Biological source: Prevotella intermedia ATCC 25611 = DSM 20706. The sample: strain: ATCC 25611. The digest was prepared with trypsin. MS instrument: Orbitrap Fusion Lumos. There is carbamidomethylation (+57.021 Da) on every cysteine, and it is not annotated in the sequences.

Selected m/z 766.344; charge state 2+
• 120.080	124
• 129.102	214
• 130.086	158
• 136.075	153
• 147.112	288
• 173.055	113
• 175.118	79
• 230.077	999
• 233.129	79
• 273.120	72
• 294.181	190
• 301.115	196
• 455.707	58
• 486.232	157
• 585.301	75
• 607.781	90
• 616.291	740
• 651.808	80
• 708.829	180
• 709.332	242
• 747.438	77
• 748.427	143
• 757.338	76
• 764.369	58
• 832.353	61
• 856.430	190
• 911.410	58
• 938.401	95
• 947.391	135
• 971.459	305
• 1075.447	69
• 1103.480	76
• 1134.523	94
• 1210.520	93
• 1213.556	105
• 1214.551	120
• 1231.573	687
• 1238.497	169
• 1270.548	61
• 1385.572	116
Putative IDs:
#1 DGGAPYN[+0.9840]RDQYFK	high
Formula: C68H94N18O23; Monoisotopic mass: 1530.6739 Da; Bond coverage: 12 of 12
Assignments:
  147.112 y1+
  294.181 y2+
  585.301 y4+
  856.430 y6+
  971.459 y7+
  486.232 y7++
  1134.523 y8+
  1231.573 y9+
  616.291 y9++
  651.808 y10++
  708.829 y12++
  173.055 b2+
  230.077 b3+
  301.115 b4+
  832.353 b8+
  947.391 b9+
  1075.447 b10+
  1238.497 b11+
  1385.572 b12+
  129.102 y1-H2O+
  130.086 y1-NH3+
  1213.556 y9-H2O+
  1214.551 y9-NH3+
  607.781 y9-NH3++
  273.120 a4+
  757.338 p-H2O++
  120.080 imm. F
  136.075 imm. Y
  709.332 y12++ isotope